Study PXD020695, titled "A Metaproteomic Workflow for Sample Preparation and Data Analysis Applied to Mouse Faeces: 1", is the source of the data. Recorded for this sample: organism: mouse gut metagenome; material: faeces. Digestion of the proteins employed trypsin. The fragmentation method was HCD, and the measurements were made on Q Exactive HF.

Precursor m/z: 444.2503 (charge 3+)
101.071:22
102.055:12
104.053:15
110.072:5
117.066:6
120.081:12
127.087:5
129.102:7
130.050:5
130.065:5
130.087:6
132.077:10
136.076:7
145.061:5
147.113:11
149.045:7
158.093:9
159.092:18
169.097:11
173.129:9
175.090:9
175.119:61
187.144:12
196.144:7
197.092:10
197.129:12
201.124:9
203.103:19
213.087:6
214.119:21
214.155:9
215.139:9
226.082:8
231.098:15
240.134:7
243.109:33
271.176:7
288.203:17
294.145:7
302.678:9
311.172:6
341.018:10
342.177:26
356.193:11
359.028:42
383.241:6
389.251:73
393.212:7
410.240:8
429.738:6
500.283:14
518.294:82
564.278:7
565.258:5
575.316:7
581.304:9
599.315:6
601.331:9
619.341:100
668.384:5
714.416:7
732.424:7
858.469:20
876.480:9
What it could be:
1. VNQIGSLTETLR (very high, 99%)
Modifications: none; Elemental formula: C56H99N17O20; Monoisotopic mass: 1329.7252 Da; Precursor mass error: +2.9 ppm; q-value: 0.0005; Observed mass: 1329.729 Da
Peak annotations:
mz,ion
619.341,y5
518.294,y4
389.251,y3
175.119,y1
243.109,int(NQ)
342.177,b3
101.071,imm Q
214.119,b2
858.469,y8-H2O
203.103,int(TE-CO)
288.203,y2
231.098,int(TE)
500.283,y4-H2O
102.055,imm E
197.129,int(LT-H2O)
187.144,int(LT-CO)
356.193,int(NQI)
197.092,b2-NH3
215.139,int(LT)
601.331,y5-H2O
158.093,y1-NH3
201.124,int(SL)
876.480,y8
581.304,b6-H2O
173.129,int(SL-CO)
714.416,y6-H2O
732.424,y6
271.176,y2-NH3
213.087,int(TE-H2O)
117.066,int(GS-CO)
599.315,b6
429.738,y8-H2O++
145.061,int(GS)